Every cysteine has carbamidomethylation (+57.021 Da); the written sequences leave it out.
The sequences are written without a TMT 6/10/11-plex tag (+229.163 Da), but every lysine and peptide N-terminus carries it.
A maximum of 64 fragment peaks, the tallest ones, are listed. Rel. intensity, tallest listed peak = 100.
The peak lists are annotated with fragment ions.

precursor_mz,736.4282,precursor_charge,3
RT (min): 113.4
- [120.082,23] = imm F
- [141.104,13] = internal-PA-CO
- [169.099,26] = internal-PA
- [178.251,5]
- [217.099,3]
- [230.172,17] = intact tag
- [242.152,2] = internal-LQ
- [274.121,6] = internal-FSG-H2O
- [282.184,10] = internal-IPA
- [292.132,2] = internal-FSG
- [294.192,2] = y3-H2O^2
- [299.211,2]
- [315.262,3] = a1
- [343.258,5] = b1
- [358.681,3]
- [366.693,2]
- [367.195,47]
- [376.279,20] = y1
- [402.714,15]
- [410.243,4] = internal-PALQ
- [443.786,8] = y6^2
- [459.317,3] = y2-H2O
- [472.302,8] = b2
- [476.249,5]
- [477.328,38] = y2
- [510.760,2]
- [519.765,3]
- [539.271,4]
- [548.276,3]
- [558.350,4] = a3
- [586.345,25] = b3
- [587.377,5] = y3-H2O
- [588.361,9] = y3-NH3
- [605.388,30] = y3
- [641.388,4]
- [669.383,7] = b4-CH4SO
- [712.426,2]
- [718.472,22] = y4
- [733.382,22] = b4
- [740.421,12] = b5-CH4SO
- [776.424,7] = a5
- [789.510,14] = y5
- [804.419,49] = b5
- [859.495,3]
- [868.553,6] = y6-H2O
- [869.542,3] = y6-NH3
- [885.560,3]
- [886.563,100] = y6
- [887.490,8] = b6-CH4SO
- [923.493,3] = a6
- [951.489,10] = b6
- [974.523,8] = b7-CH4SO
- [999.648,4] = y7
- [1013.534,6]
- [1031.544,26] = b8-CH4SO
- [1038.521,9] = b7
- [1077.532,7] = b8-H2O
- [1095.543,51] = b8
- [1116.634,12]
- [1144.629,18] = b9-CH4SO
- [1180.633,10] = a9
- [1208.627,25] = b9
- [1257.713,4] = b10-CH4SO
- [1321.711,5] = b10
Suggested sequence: IENM[Oxidation]AFSGLIPALQTK [almost certain, 99%]
PTMs: oxidation on M4
Elemental formula: C94[13C]8H169N21[15N]2O28S
Cleavages seen: 15 of 15
Protein: Extracellular solute-binding protein family 3 (Dhaf_3796, B8FRQ2)
Position in protein: 86-101

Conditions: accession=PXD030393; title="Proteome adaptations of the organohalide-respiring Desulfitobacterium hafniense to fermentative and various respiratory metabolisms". Sample from Desulfitobacterium hafniense DCB-2. Experimental condition: strain: DCB-2; material: cells; extract: OFF-Gel peptide fraction; fraction: 07. The proteins were cleaved with trypsin. MS2 spectra: HCD, acquired on Orbitrap Fusion Lumos.